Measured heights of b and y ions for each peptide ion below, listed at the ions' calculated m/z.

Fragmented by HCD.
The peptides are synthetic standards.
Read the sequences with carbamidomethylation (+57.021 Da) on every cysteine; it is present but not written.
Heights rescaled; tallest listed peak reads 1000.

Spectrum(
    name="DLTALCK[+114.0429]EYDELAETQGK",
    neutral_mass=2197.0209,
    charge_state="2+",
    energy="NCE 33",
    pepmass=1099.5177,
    mass_to_charge=[147.113, 204.134, 229.118, 330.166, 332.193, 401.203, 433.241, 514.287, 562.283, 633.320, 746.404, 762.862, 842.878, 875.447, 899.420, 916.456, 934.938, 990.474, 1045.498, 1153.537, 1282.580, 1524.718, 1684.748, 1797.832],
    relInt=[110, 500, 490, 540, 330, 640, 1000, 320, 520, 820, 360, 100, 330, 360, 70, 100, 80, 500, 110, 870, 830, 340, 450, 130],
    assignment=["y1+", "y2+", "b2+", "b3+", "y3+", "b4+", "y4+", "b5+", "y5+", "y6+", "y7+", "y12++", "y13++", "y8+", "y14++", "b7+", "y15++", "y9+", "b8+", "y10+", "y11+", "y12+", "y13+", "y14+"]
)

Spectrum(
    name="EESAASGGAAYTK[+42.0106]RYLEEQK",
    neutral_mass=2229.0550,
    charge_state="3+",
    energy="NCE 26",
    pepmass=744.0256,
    mass_to_charge=[147.113, 259.092, 275.171, 346.124, 404.214, 488.199, 533.257, 700.364, 735.883, 771.402, 799.912, 828.423, 871.939, 907.458, 942.976, 986.492],
    relInt=[20, 90, 30, 30, 30, 20, 20, 40, 70, 50, 110, 460, 1000, 650, 180, 460],
    assignment=["y1+", "b2+", "y2+", "b3+", "y3+", "b5+", "y4+", "y10++", "y11++", "y12++", "y13++", "y14++", "y15++", "y16++", "y17++", "y18++"]
)

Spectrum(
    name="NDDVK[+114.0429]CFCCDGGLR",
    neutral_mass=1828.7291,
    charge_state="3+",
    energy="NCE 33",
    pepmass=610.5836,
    mass_to_charge=[175.119, 230.077, 288.203, 339.155, 343.659, 345.104, 345.224, 402.246, 419.171, 444.173, 517.273, 572.720, 677.304, 686.310, 693.789, 743.323, 800.837, 837.334, 846.341, 984.403, 1144.433, 1386.571],
    relInt=[200, 430, 60, 30, 20, 390, 70, 800, 90, 60, 550, 30, 1000, 60, 400, 40, 30, 810, 40, 630, 720, 40],
    assignment=["y1+", "b2+", "y2+", "y6++", "b5++", "b3+", "y3+", "y4+", "y7++", "b4+", "y5+", "y9++", "y6+", "b5+", "y10++", "y11++", "y12++", "y7+", "b6+", "y8+", "y9+", "y10+"]
)

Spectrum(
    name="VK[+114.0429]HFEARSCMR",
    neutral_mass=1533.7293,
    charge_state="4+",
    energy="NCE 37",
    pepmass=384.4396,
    mass_to_charge=[175.119, 277.115, 306.159, 390.684, 398.515, 455.205, 466.190, 528.739, 553.222, 597.269, 780.360, 909.403],
    relInt=[230, 60, 90, 560, 340, 320, 50, 1000, 220, 1000, 30, 20],
    assignment=["y1+", "y4++", "y2+", "y6++", "y9+++", "y7++", "y3+", "y8++", "y4+", "y9++", "y6+", "y7+"]
)

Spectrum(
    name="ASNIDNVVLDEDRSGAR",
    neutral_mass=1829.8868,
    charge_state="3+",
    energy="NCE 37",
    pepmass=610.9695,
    mass_to_charge=[159.076, 175.119, 273.119, 273.659, 303.178, 331.172, 390.210, 395.694, 453.207, 509.749, 546.311, 559.283, 608.818, 665.839, 723.353, 779.895],
    relInt=[200, 1000, 190, 610, 110, 280, 450, 620, 120, 240, 150, 230, 110, 260, 190, 60],
    assignment=["b2+", "y1+", "b3+", "y5++", "y3+", "y6++", "y4+", "y7++", "y8++", "y9++", "y5+", "y10++", "y11++", "y12++", "y13++", "y14++"]
)

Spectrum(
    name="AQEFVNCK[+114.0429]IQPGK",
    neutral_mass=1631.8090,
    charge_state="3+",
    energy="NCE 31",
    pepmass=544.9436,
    mass_to_charge=[147.113, 200.103, 204.134, 301.187, 329.146, 392.737, 429.246, 472.753, 476.214, 529.774, 542.330, 575.282, 579.308, 652.843, 717.364, 784.468, 944.498, 1058.541, 1157.609],
    relInt=[80, 330, 110, 1000, 80, 10, 110, 50, 30, 80, 130, 10, 30, 30, 40, 60, 60, 100, 20],
    assignment=["y1+", "b2+", "y2+", "y3+", "b3+", "y6++", "y4+", "y7++", "b4+", "y8++", "y5+", "b5+", "y9++", "y10++", "y11++", "y6+", "y7+", "y8+", "y9+"]
)

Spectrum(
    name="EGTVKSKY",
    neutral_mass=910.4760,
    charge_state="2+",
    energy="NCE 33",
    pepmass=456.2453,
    mass_to_charge=[182.081, 187.071, 310.176, 365.708, 397.208, 525.303, 602.314, 624.372, 730.409, 782.441],
    relInt=[1000, 110, 230, 110, 340, 770, 130, 220, 330, 120],
    assignment=["y1+", "b2+", "y2+", "b7++", "y3+", "y4+", "b6+", "y5+", "b7+", "y7+"]
)

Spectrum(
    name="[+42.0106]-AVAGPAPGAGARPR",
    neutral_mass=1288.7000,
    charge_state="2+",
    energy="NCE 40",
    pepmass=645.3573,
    mass_to_charge=[175.119, 213.123, 272.172, 284.160, 341.182, 342.699, 391.225, 426.744, 428.273, 438.235, 475.270, 499.310, 503.781, 509.272, 539.299, 556.331, 588.833, 627.369, 684.390, 781.443, 852.480, 949.533, 1006.554, 1018.543, 1077.591],
    relInt=[90, 1000, 210, 560, 400, 20, 850, 100, 20, 50, 170, 20, 300, 10, 270, 50, 60, 40, 100, 440, 90, 140, 170, 30, 70],
    assignment=["y1+", "b2+", "y2+", "b3+", "b4+", "y7++", "y8++", "y9++", "y3+", "b5+", "y10++", "y4+", "y11++", "b6+", "y12++", "y5+", "y13++", "y6+", "y7+", "y8+", "y9+", "y10+", "y11+", "b12+", "y12+"]
)

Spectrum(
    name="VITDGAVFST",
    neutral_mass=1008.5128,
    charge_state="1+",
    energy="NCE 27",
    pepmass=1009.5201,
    mass_to_charge=[207.098, 213.160, 314.207, 354.166, 429.234, 453.234, 486.256, 557.293, 581.293, 656.361, 696.320, 797.368, 803.430, 890.462],
    relInt=[30, 70, 50, 60, 70, 30, 70, 1000, 20, 560, 20, 50, 170, 50],
    assignment=["y2+", "b2+", "b3+", "y3+", "b4+", "y4+", "b5+", "b6+", "y6+", "b7+", "y7+", "y8+", "b8+", "b9+"]
)

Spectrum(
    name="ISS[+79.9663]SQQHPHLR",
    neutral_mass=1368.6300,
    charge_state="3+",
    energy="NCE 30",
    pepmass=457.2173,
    mass_to_charge=[175.119, 201.123, 261.661, 288.203, 394.220, 425.262, 458.249, 501.765, 522.315, 585.264, 628.780, 659.374, 787.432, 915.491],
    relInt=[160, 110, 90, 80, 30, 80, 20, 150, 1000, 90, 90, 270, 150, 30],
    assignment=["y1+", "b2+", "y4++", "y2+", "y6++", "y3+", "y7++", "y8++", "y4+", "y9++", "y10++", "y5+", "y6+", "y7+"]
)

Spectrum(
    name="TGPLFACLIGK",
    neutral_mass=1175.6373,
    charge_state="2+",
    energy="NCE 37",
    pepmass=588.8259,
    mass_to_charge=[147.113, 159.076, 204.134, 256.129, 317.218, 369.213, 430.302, 509.791, 516.282, 590.333, 661.370, 808.439, 921.523, 1018.575, 1075.597],
    relInt=[130, 140, 630, 450, 390, 50, 170, 110, 30, 270, 600, 1000, 360, 50, 20],
    assignment=["y1+", "b2+", "y2+", "b3+", "y3+", "b4+", "y4+", "y9++", "b5+", "y5+", "y6+", "y7+", "y8+", "y9+", "y10+"]
)

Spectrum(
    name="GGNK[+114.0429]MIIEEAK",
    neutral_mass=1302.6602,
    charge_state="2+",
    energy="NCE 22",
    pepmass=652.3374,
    mass_to_charge=[147.113, 218.150, 347.193, 471.231, 476.235, 538.294, 589.319, 595.316, 602.271, 702.403, 715.356, 828.440, 833.444, 957.482, 1075.582, 1086.525],
    relInt=[190, 190, 130, 270, 210, 400, 350, 1000, 190, 300, 210, 200, 550, 130, 270, 170],
    assignment=["y1+", "y2+", "y3+", "b4+", "y4+", "y8++", "y5+", "y9++", "b5+", "y6+", "b6+", "b7+", "y7+", "b8+", "y8+", "b9+"]
)

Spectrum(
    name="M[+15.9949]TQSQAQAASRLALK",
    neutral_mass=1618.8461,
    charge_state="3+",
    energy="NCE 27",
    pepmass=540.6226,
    mass_to_charge=[147.113, 249.090, 260.197, 377.149, 415.266, 479.296, 514.814, 578.844, 622.359, 680.836, 686.389, 736.913, 758.488, 829.525],
    relInt=[122, 216, 27, 108, 27, 81, 338, 270, 865, 27, 1000, 392, 68, 95],
    assignment=["y1+", "b2+", "y2+", "b3+", "y8++", "y9++", "y10++", "y11++", "y12++", "b13++", "y13++", "y14++", "y7+", "y8+"]
)

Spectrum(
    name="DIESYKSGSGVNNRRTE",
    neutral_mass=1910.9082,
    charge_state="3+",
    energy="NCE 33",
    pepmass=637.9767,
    mass_to_charge=[229.118, 358.161, 405.209, 445.193, 516.763, 545.273, 562.267, 588.789, 652.837, 734.369, 777.885, 842.406],
    relInt=[400, 167, 17, 67, 17, 167, 317, 817, 733, 467, 933, 1000],
    assignment=["b2+", "b3+", "y3+", "b4+", "y9++", "y10++", "b11++", "y11++", "y12++", "y13++", "y14++", "y15++"]
)